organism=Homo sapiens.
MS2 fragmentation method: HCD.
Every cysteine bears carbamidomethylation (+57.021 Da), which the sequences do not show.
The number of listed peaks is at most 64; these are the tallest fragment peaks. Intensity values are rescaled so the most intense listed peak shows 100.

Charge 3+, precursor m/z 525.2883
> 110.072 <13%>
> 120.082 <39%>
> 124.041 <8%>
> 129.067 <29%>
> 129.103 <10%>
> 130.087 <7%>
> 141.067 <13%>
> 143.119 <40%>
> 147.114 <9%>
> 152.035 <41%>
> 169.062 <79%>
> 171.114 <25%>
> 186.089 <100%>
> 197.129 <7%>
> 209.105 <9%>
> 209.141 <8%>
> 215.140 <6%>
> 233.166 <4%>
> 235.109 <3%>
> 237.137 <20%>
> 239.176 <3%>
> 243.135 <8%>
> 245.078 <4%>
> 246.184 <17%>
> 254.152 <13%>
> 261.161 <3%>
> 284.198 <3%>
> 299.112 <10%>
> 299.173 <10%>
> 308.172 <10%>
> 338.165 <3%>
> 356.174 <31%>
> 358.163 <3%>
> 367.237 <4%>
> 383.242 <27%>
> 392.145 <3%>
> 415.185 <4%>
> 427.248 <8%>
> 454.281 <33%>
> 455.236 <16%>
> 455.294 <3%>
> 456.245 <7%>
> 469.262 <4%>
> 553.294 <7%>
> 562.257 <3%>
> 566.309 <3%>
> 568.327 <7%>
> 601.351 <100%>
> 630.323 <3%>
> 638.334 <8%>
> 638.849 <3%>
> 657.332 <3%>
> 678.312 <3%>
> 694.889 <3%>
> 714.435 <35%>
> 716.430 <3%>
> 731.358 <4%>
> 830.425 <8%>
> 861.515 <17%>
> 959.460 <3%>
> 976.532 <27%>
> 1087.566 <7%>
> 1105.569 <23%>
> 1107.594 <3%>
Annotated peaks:
147.11  y1
246.18  y2
383.24  y3
454.28  y4
601.35  y5
714.44  y6
976.53  y8
1105.57  y9
553.29  y9(2+)
694.89  y12(2+)
186.09  b2
299.17  b3
129.10  y1-18
130.09  y1-17
1087.57  y9-18
169.06  b2-17
143.12  internal LG-28
171.11  internal LG
209.11  internal AH
209.14  internal HV-28
215.14  internal LE-28
233.17  internal FI-28
237.14  internal HV
243.14  internal LE
245.08  internal ED
261.16  internal FI
284.20  internal LGL
308.17  internal AHV
356.17  internal FAH
358.16  internal LED
392.15  internal EDF
415.19  internal GLED
469.26  internal IFAH
110.07  H immonium
120.08  F immonium
Match: GQLGLEDFIFAHVK
Match confidence: 50%
Not ruled out: GQIGLEDFIFAHVK, 50%